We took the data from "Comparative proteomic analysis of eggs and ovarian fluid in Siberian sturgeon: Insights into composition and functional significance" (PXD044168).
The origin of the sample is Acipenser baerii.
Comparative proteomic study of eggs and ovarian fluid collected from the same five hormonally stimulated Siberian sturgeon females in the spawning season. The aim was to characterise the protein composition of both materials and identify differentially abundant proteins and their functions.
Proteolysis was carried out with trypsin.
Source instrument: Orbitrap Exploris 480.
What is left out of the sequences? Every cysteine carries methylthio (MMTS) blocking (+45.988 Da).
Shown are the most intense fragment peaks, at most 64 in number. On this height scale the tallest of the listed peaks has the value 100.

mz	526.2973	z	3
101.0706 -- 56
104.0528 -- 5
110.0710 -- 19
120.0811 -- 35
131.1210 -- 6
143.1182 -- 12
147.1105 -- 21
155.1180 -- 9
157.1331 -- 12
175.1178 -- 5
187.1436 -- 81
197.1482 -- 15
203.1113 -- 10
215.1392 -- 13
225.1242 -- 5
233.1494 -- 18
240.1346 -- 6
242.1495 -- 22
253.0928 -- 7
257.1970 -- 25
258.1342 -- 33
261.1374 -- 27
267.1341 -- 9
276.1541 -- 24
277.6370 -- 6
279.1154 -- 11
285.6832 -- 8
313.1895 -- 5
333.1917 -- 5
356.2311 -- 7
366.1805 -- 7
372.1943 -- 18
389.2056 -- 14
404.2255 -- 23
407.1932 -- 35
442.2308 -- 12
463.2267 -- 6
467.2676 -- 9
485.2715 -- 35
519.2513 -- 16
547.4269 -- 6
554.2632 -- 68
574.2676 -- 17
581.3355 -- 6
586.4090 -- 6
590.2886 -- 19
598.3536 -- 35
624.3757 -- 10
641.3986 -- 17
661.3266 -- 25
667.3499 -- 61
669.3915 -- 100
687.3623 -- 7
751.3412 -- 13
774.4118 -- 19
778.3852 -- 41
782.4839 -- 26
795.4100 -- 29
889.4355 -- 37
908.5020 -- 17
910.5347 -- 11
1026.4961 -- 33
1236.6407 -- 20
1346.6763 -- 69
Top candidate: KVQEIALQIFMEK
Match confidence: confident
Close rivals: nothing close
Mods: none
Molecular formula: C72H121N17O20S
Monoisotopic mass: 1575.8695 Da
Intensity explained: 51%
Observed mass: 1575.870 Da
Assignments: 101.0706 -> immonium Q, 104.0528 -> immonium M, 120.0811 -> immonium F, 147.1105 -> y(1), 242.1495 -> LQ internal, 276.1541 -> y(2), 277.6370 -> y(4)^2, 279.1154 -> FM internal, 313.1895 -> ALQ internal, 356.2311 -> b(3), 389.2056 -> y(6)-H2O^2, 407.1932 -> y(3), 442.2308 -> QEIA internal, 467.2676 -> b(4)-H2O, 485.2715 -> b(4), 554.2632 -> y(4), 581.3355 -> b(5)-NH3, 598.3536 -> b(5), 641.3986 -> a(6), 667.3499 -> y(5), 669.3915 -> b(6), 778.3852 -> y(6)-NH3, 782.4839 -> b(7), 795.4100 -> y(6), 908.5020 -> y(7), 910.5347 -> b(8)
Another precursor seems to contribute: TLQPLHDLAADAASR (3+), giving 175.1178 -> y(1), 215.1392 -> b(2), 404.2255 -> y(4), 519.2513 -> y(5), 590.2886 -> y(6), 661.3266 -> y(7), 774.4118 -> y(8), 889.4355 -> y(9), 1026.4961 -> y(10)